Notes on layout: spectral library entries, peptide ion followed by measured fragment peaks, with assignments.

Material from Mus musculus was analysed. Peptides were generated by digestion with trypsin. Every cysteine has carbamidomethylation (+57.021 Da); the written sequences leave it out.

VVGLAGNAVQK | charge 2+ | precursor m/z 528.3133
x = 120.081 RelativeIntensity = 3
x = 129.102 RelativeIntensity = 12 id = y(1)-H2O
x = 129.829 RelativeIntensity = 2
x = 130.087 RelativeIntensity = 3 id = y(1)-NH3
x = 136.076 RelativeIntensity = 3
x = 143.118 RelativeIntensity = 8 id = GL-CO internal
x = 147.113 RelativeIntensity = 7 id = y(1)
x = 153.454 RelativeIntensity = 2
x = 160.042 RelativeIntensity = 5
x = 167.093 RelativeIntensity = 2
x = 171.113 RelativeIntensity = 4 id = GL internal
x = 171.149 RelativeIntensity = 55 id = a(2)
x = 175.120 RelativeIntensity = 5
x = 178.053 RelativeIntensity = 18
x = 186.089 RelativeIntensity = 3
x = 186.124 RelativeIntensity = 2
x = 199.144 RelativeIntensity = 21 id = b(2)
x = 204.134 RelativeIntensity = 3
x = 210.025 RelativeIntensity = 11
x = 211.008 RelativeIntensity = 4
x = 212.103 RelativeIntensity = 3
x = 213.005 RelativeIntensity = 2
x = 227.444 RelativeIntensity = 31
x = 242.150 RelativeIntensity = 3 id = GLA internal
x = 243.106 RelativeIntensity = 3 id = AGN internal
x = 252.799 RelativeIntensity = 2
x = 256.165 RelativeIntensity = 21 id = b(3)
x = 257.161 RelativeIntensity = 2 id = y(2)-H2O
x = 258.145 RelativeIntensity = 6 id = y(2)-NH3
x = 275.172 RelativeIntensity = 5 id = y(2)
x = 314.142 RelativeIntensity = 3
x = 357.996 RelativeIntensity = 3
x = 363.706 RelativeIntensity = 3
x = 364.575 RelativeIntensity = 2
x = 382.167 RelativeIntensity = 4
x = 383.066 RelativeIntensity = 6
x = 453.964 RelativeIntensity = 4
x = 456.256 RelativeIntensity = 4
x = 536.250 RelativeIntensity = 3
x = 566.297 RelativeIntensity = 7
x = 616.339 RelativeIntensity = 24 id = y(6)
x = 655.376 RelativeIntensity = 7
x = 687.378 RelativeIntensity = 43 id = y(7)
x = 711.340 RelativeIntensity = 5
x = 726.419 RelativeIntensity = 3
x = 757.688 RelativeIntensity = 3
x = 800.458 RelativeIntensity = 6 id = y(8)
x = 840.459 RelativeIntensity = 11 id = y(9)-NH3
x = 857.480 RelativeIntensity = 100 id = y(9)
x = 857.672 RelativeIntensity = 6
x = 889.497 RelativeIntensity = 4
x = 956.550 RelativeIntensity = 5 id = y(10)
x = 1054.531 RelativeIntensity = 14
How sure: 99%

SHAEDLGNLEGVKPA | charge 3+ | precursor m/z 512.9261
x = 120.081 RelativeIntensity = 13
x = 129.102 RelativeIntensity = 100
x = 130.065 RelativeIntensity = 4
x = 130.086 RelativeIntensity = 5
x = 136.076 RelativeIntensity = 7
x = 143.081 RelativeIntensity = 11
x = 143.118 RelativeIntensity = 9
x = 147.113 RelativeIntensity = 8
x = 155.880 RelativeIntensity = 5
x = 160.042 RelativeIntensity = 4
x = 166.240 RelativeIntensity = 4
x = 171.149 RelativeIntensity = 9
x = 172.071 RelativeIntensity = 9
x = 172.108 RelativeIntensity = 24
x = 173.128 RelativeIntensity = 7
x = 176.020 RelativeIntensity = 5
x = 178.053 RelativeIntensity = 25
x = 183.112 RelativeIntensity = 7
x = 187.108 RelativeIntensity = 26 id = y(2)
x = 197.128 RelativeIntensity = 7
x = 200.103 RelativeIntensity = 18
x = 204.135 RelativeIntensity = 10
x = 210.025 RelativeIntensity = 12
x = 225.098 RelativeIntensity = 11 id = b(2)
x = 227.452 RelativeIntensity = 65
x = 228.134 RelativeIntensity = 12
x = 228.170 RelativeIntensity = 4
x = 240.134 RelativeIntensity = 11
x = 242.149 RelativeIntensity = 5
x = 271.140 RelativeIntensity = 5
x = 286.138 RelativeIntensity = 6 id = DLG internal
x = 296.137 RelativeIntensity = 8 id = b(3)
x = 297.191 RelativeIntensity = 4 id = y(3)-H2O
x = 299.172 RelativeIntensity = 7
x = 315.203 RelativeIntensity = 14 id = y(3)
x = 398.731 RelativeIntensity = 5
x = 409.005 RelativeIntensity = 5
x = 416.071 RelativeIntensity = 6
x = 437.049 RelativeIntensity = 7
x = 446.714 RelativeIntensity = 6
x = 471.291 RelativeIntensity = 19 id = y(5)
x = 477.246 RelativeIntensity = 7
x = 490.252 RelativeIntensity = 6
x = 522.184 RelativeIntensity = 5
x = 540.205 RelativeIntensity = 18 id = b(5)
x = 582.330 RelativeIntensity = 12 id = y(6)-H2O
x = 600.330 RelativeIntensity = 12 id = y(6)
x = 639.325 RelativeIntensity = 6
x = 653.287 RelativeIntensity = 18 id = b(6)
x = 679.337 RelativeIntensity = 14
x = 682.312 RelativeIntensity = 8 id = a(7)
x = 710.304 RelativeIntensity = 21 id = b(7)
x = 725.408 RelativeIntensity = 10
x = 726.358 RelativeIntensity = 33
x = 783.375 RelativeIntensity = 11
x = 791.392 RelativeIntensity = 7
x = 796.455 RelativeIntensity = 6
x = 824.353 RelativeIntensity = 33 id = b(8)
x = 825.421 RelativeIntensity = 45
x = 826.414 RelativeIntensity = 23
x = 896.463 RelativeIntensity = 16
x = 949.464 RelativeIntensity = 15
x = 1087.636 RelativeIntensity = 17
x = 1404.235 RelativeIntensity = 7
How sure: 99%